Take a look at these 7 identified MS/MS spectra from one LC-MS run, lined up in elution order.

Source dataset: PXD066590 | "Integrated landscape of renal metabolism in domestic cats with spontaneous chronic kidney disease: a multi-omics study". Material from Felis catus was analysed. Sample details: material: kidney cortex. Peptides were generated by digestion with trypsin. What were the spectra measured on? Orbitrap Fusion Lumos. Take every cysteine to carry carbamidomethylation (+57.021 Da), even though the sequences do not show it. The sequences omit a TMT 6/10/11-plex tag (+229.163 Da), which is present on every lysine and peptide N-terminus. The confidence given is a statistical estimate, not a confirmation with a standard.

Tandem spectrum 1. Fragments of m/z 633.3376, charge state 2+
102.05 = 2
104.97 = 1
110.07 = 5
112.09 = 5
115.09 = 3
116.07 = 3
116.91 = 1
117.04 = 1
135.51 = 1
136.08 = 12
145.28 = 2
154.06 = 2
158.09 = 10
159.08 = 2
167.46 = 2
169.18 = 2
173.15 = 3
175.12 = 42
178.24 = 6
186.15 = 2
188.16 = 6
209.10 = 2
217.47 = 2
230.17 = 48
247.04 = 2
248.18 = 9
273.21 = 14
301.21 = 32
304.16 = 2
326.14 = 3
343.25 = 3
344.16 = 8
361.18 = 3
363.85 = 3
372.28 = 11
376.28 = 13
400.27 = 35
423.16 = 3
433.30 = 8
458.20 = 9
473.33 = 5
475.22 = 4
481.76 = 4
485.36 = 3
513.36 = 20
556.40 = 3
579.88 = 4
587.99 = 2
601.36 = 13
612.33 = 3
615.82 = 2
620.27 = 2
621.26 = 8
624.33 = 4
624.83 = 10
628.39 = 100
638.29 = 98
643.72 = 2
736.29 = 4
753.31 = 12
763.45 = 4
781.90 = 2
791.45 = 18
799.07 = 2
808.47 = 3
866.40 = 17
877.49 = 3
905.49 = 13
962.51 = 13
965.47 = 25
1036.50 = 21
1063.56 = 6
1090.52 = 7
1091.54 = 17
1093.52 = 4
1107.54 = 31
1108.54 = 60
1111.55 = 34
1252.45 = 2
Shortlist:
1. AVIDYNGER - very strong
Formula: C52[13C]4H89N14[15N]O18 | Calculated monoisotopic mass: 1264.6615 Da | Intensity explained: 65% | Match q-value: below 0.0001 | Neutral mass: 1264.661 Da
Fragment annotation:
* 628.39 = b4
* 638.29 = y5
* 230.17 = intact tag
* 175.12 = y1
* 400.27 = b2
* 301.21 = b1
* 965.47 = y8
* 513.36 = b3
* 791.45 = b5
* 866.40 = y7
* 273.21 = a1
* 905.49 = b6
* 962.51 = b7
* 753.31 = y6
* 136.08 = imm(Y)
* 372.28 = a2
* 158.09 = y1-NH3
* 624.83 = precursor-NH3^2
* 458.20 = y4-NH3
* 621.26 = y5-NH3
* 344.16 = y3-NH3
* 112.09 = imm(R-NH3)
* 624.33 = precursor-H2O^2
* 736.29 = y6-NH3
* 475.22 = y4
* 763.45 = a5
* 361.18 = y3
* 877.49 = a6
* 485.36 = a3
* 620.27 = y5-H2O
* 102.05 = imm(E)
* 304.16 = y2

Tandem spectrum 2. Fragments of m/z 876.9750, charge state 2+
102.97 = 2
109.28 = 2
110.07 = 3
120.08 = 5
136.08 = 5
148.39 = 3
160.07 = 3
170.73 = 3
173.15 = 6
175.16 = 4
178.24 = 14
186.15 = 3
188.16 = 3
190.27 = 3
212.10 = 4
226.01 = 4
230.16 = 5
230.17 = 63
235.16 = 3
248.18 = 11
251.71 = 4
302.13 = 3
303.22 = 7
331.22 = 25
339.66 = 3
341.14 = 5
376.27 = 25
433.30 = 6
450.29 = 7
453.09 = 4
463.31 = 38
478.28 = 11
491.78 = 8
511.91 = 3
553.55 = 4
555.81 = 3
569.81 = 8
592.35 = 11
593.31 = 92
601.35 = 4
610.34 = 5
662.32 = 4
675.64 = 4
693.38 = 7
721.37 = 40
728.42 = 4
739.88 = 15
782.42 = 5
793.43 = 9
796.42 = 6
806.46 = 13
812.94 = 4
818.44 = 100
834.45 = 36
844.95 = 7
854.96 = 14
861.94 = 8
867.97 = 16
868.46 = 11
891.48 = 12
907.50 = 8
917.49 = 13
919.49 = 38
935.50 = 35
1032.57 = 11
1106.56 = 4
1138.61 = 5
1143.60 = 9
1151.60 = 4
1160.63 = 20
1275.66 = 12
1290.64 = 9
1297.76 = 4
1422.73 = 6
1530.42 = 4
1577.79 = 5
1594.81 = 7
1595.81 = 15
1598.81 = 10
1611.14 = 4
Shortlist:
1. TFDQLTPEESK - very strong
Formula: C72[13C]8H127N15[15N]2O26 | Calculated monoisotopic mass: 1751.9347 Da | Intensity explained: 67% | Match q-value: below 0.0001 | Neutral mass: 1751.935 Da
Fragment annotation:
* 818.44 = y5
* 593.31 = b3
* 230.17 = intact tag
* 721.37 = b4
* 463.31 = y2
* 919.49 = y6
* 834.45 = b5
* 935.50 = b6
* 376.27 = y1
* 331.22 = b1
* 1160.63 = y8
* 867.97 = precursor-H2O^2
* 806.46 = a5
* 917.49 = b6-H2O
* 1275.66 = y9
* 868.46 = precursor-NH3^2
* 478.28 = b2
* 592.35 = y3
* 1290.64 = b9
* 907.50 = a6
* 303.22 = a1
* 693.38 = a4
* 450.29 = a2
* 1422.73 = y10
* 120.08 = imm(F)

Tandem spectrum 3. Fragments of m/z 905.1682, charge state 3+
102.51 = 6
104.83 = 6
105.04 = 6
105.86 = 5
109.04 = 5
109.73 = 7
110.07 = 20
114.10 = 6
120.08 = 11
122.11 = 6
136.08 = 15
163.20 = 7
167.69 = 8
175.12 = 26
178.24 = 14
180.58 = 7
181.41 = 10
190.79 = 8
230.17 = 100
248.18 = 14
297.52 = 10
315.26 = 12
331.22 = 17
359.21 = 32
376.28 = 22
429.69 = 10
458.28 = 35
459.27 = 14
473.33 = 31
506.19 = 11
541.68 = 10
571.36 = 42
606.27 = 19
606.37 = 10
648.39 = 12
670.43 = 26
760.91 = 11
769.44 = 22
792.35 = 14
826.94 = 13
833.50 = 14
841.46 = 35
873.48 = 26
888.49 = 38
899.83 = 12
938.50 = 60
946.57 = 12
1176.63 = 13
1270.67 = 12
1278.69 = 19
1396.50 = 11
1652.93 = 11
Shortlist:
1. EVIVYLDDNQKPPVGEGLNR - very strong
Formula: C115[13C]8H199N29[15N]2O37 | Calculated monoisotopic mass: 2712.4852 Da | Intensity explained: 58% | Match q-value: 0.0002 | Neutral mass: 2712.483 Da
Fragment annotation:
* 230.17 = intact tag
* 938.50 = y9
* 571.36 = b3
* 888.49 = b11^2
* 458.28 = b2
* 841.46 = y8
* 359.21 = b1
* 670.43 = b4
* 175.12 = y1
* 769.44 = y12^2
* 331.22 = a1
* 136.08 = imm(Y)
* 833.50 = b5
* 459.27 = y4
* 1176.63 = b8
* 826.94 = y13^2
* 946.57 = b6
* 648.39 = y10^2
* 760.91 = y12-NH3^2

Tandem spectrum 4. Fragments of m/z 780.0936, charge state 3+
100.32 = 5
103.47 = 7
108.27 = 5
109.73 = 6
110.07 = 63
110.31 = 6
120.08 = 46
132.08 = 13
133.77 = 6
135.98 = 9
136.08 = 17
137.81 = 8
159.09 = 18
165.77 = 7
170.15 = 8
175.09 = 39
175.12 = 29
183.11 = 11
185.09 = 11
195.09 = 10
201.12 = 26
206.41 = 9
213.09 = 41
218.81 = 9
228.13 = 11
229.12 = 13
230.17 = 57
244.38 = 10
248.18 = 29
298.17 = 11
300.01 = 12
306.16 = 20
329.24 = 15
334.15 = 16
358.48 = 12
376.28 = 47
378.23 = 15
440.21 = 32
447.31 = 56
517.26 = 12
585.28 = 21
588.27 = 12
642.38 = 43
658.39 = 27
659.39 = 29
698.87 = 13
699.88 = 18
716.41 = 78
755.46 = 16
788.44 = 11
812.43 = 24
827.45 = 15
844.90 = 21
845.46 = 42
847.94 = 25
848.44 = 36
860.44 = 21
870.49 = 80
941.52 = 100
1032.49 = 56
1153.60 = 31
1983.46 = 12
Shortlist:
1. VQANLDAPDINIEGPDAK - very strong
Formula: C96[13C]8H170N24[15N]2O34 | Calculated monoisotopic mass: 2337.2582 Da | Intensity explained: 42% | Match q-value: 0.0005 | Neutral mass: 2337.259 Da
Fragment annotation:
* 941.52 = b7
* 870.49 = b6
* 716.41 = y5
* 230.17 = intact tag
* 447.31 = y2
* 376.28 = y1
* 642.38 = b4
* 845.46 = y6
* 440.21 = int. PDIN
* 1153.60 = b9
* 659.39 = y4
* 755.46 = b5
* 827.45 = y6-H2O
* 329.24 = b1

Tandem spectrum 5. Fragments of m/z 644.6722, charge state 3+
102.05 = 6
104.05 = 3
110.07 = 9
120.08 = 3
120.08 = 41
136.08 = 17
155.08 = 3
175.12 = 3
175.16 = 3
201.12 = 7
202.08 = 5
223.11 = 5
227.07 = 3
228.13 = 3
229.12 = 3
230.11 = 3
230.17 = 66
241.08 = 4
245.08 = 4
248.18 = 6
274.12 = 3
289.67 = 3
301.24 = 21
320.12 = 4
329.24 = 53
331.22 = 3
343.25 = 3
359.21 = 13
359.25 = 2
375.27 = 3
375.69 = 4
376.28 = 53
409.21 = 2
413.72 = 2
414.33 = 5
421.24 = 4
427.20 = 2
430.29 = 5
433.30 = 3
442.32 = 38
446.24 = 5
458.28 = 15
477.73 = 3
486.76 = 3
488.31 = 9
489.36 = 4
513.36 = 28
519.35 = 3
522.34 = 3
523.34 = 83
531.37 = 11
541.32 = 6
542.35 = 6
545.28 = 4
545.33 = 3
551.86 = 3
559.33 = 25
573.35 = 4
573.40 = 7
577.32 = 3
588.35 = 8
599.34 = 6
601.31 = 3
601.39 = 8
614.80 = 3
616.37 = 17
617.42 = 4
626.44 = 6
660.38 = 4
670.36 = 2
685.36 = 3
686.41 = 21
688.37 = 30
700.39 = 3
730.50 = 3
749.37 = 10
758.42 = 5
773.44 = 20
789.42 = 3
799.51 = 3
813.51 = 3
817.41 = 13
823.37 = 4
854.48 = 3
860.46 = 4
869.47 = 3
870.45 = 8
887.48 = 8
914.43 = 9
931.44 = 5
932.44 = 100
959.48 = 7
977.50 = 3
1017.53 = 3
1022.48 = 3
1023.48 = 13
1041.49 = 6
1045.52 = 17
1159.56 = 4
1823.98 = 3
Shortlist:
1. EVTEEDLNSYFK - very strong
Formula: C81[13C]8H136N16[15N]2O29 | Calculated monoisotopic mass: 1930.9930 Da | Intensity explained: 59% | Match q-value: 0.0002 | Neutral mass: 1930.995 Da
Fragment annotation:
* 932.44 = b6
* 523.34 = y2
* 230.17 = intact tag
* 376.28 = y1
* 120.08 = imm(F)
* 688.37 = b4
* 559.33 = b3
* 686.41 = y3
* 773.44 = y4
* 136.08 = imm(Y)
* 1045.52 = b7
* 458.28 = b2
* 359.21 = b1
* 817.41 = b5
* 914.43 = b6-H2O
* 887.48 = y5
* 870.45 = y5-NH3
* 201.12 = int. VT
* 102.05 = imm(E)
* 541.32 = b3-H2O
* 430.29 = a2
* 202.08 = int. NS
* 1159.56 = b8
* 245.08 = int. ED
* 660.38 = a4
* 229.12 = int. DL
* 869.47 = y5-H2O
* 228.13 = int. LN
* 1017.53 = a7
* 789.42 = a5
* 227.07 = int. ED-H2O
* 331.22 = a1
* 670.36 = b4-H2O
* 359.25 = y1-NH3

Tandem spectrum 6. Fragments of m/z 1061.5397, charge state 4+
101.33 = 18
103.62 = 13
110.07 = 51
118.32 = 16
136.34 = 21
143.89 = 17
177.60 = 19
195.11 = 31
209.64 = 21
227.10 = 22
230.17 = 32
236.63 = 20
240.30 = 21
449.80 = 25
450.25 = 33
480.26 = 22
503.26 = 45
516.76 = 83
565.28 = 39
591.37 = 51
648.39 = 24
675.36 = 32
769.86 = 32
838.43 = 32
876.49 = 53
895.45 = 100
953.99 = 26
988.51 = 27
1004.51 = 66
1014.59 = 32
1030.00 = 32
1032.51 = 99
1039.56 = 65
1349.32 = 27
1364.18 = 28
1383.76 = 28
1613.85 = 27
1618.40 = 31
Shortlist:
1. YGPQYGHPPPPPPPPEYGPHADSPVLMVYGLDQSK - strong
Formula: C192[13C]8H290N44[15N]2O54S | Calculated monoisotopic mass: 4242.1290 Da | Intensity explained: 58% | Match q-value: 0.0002 | Neutral mass: 4242.130 Da
Fragment annotation:
* 895.45 = b6
* 1032.51 = b7
* 516.76 = b7^2
* 1004.51 = a7
* 1039.56 = y7
* 876.49 = y6
* 591.37 = y3
* 110.07 = imm(H)
* 565.28 = b8^2
* 450.25 = b2
* 838.43 = b5
* 675.36 = b4
* 230.17 = intact tag
* 195.11 = int. PP
* 227.10 = int. PE

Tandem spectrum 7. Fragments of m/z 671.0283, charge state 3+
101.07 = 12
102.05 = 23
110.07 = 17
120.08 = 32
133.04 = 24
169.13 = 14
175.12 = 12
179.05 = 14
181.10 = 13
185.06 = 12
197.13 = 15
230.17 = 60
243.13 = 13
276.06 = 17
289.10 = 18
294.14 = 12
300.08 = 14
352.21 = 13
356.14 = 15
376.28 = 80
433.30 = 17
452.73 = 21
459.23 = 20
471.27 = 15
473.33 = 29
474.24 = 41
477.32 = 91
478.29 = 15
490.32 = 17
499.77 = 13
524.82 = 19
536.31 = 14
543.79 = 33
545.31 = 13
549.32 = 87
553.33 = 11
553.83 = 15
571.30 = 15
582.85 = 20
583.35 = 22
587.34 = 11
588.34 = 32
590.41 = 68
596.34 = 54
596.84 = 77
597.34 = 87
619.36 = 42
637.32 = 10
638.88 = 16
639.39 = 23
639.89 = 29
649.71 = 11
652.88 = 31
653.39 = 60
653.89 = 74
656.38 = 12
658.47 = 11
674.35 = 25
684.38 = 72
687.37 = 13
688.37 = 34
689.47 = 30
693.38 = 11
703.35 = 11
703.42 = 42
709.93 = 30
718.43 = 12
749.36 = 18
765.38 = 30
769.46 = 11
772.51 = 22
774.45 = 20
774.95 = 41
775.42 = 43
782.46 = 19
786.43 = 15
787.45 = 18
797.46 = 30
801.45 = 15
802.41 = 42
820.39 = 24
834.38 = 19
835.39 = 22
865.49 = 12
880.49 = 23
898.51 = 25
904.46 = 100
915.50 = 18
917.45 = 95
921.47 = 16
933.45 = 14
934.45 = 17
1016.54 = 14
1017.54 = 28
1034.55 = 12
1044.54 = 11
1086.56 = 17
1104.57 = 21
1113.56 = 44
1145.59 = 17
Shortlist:
1. EDPLLTPVPASENPFR - very strong
Formula: C88[13C]4H144N21[15N]O28 | Calculated monoisotopic mass: 2010.0625 Da | Intensity explained: 20% | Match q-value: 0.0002 | Neutral mass: 2010.063 Da
Fragment annotation:
* 917.45 = y8
* 684.38 = b4
* 230.17 = intact tag
* 1113.56 = y10
* 474.24 = b2
* 120.08 = imm(F)
* 797.46 = b5
* 898.51 = b6
* 820.39 = y7
* 102.05 = imm(E)
* 880.49 = b6-H2O
* 459.23 = y8^2
* 749.36 = y6
* 571.30 = b3
* 656.38 = a4
* 175.12 = y1
* 769.46 = a5